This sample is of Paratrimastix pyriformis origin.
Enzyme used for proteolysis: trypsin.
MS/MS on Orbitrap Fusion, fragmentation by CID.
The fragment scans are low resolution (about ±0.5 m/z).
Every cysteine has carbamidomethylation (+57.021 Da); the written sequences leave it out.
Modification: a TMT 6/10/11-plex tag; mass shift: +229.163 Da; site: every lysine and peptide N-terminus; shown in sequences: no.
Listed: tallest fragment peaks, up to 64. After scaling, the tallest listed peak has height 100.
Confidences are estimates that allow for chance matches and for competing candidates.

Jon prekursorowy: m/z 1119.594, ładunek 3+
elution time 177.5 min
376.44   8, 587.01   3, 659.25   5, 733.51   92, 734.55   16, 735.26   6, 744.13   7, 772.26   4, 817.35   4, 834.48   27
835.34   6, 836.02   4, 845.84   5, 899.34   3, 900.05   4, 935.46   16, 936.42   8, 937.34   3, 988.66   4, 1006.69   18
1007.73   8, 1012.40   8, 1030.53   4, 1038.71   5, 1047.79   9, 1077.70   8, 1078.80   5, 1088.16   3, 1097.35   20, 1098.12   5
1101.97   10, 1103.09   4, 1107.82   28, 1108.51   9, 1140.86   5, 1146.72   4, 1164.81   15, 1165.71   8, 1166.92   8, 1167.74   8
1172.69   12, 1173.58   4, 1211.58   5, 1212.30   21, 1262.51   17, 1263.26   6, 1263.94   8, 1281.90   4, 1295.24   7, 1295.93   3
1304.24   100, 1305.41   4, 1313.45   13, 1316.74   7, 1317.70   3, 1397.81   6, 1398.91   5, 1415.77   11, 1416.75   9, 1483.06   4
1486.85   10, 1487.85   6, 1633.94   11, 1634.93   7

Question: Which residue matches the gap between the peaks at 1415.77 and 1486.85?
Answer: The two peaks differ by 71.08; this matches alanine (A), residue mass 71.04.

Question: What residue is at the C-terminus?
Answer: Residue: lysine (K).

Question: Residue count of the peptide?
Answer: Its length is 30 residues.

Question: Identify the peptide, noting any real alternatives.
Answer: IMANIEEAAGSVAFGSGMGAVSAATTPFLK
ID confidence: firm, 99%
Alternative assignments: none found

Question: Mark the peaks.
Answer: y(4) 733.51 | b(21)^2+ 1097.35 | y(7) 1006.69 | b(25)^2+ 1262.51 | y(4) M+1 734.55 | y(9) 1164.81 | b(9) 1172.69 | b(12) 1415.77 | b(14) 1633.94 | b(13) 1486.85 | b(20)^2+ 1047.79 | b(12) M+1 1416.75 | y(7) M+1 1007.73 | y(8) 1077.70 | y(9) M+1 1165.71 | y(10) 1263.94 | y(1) 376.44 | b(14) M+1 1634.93 | b(11) 1316.74 | b(13) M+1 1487.85 | y(8) M+1 1078.80 | b(22)^2+ 1140.86 | b(20)-H2O^2+ 1038.71 | y(9)-H2O 1146.72 | b(9) M+1 1173.58 | b(7) 1030.53 | y(7)-H2O 988.66 | b(11) M+1 1317.70 | b(21)-H2O^2+ 1088.16

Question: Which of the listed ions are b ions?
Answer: b7, b9, b11, b12, b13, b14, b20, b21, b22 and b25.

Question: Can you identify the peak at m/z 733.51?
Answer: The ion y(4) gives the peak at m/z 733.51; it corresponds to the last 4 residues (PFLK), charge 1+.

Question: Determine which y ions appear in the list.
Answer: y1, y4, y7, y8, y9 and y10.

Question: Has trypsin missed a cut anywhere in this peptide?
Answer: There are none.